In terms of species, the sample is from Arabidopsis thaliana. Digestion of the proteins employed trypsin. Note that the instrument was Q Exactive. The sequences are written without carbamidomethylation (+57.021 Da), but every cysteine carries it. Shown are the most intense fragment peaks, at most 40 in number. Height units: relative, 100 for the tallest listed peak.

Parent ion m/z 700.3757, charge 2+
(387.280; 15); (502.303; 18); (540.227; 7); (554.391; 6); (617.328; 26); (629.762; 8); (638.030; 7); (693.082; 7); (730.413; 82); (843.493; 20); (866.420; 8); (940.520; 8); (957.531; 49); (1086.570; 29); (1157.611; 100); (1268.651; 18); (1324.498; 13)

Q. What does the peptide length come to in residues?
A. Its length is 12 residues.

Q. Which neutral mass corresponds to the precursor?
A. It is 1398.737 Da, since (m/z − 1.00728) × 2 gives that value.

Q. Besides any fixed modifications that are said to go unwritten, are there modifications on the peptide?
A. The answer is no.

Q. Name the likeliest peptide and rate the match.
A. LEAENILDDLVR [0.99]

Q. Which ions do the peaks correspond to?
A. 502.303 (y4) | 617.328 (y5) | 730.413 (y6) | 843.493 (y7) | 957.531 (y8) | 1086.570 (y9) | 1157.611 (y10) | 940.520 (y8-NH3) | 1268.651 (y11-H2O) | 540.227 (b5-NH3)

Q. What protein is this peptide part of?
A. Plasma membrane fusion protein (At5g42765, F4K329), residues 171 to 182 (not unique: other genes encoding it, 1).